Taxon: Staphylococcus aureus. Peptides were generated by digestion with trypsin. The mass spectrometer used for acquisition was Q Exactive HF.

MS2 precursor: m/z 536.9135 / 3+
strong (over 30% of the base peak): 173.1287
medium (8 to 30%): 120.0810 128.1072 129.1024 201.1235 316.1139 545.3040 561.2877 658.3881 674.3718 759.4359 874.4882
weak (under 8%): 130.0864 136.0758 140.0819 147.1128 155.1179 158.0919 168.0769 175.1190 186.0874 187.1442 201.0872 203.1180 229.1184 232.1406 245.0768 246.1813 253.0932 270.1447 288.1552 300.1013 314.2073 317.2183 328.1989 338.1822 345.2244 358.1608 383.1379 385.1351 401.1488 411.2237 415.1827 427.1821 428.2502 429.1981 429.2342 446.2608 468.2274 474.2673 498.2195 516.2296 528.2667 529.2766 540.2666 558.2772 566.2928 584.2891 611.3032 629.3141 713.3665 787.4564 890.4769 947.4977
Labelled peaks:
y1 +R	175.1190
y4 +VYE	566.2928
y5 +F	713.3665
y1-NH3	158.0919
b6-H2O^2	383.1379
Imm-F	120.0810
Imm-Y	136.0758
Putative IDs:
* FMDHDHLFVYER	0.90
Mods: none
Calculated monoisotopic mass: 1607.7191 Da
Mass error: -0.3 ppm
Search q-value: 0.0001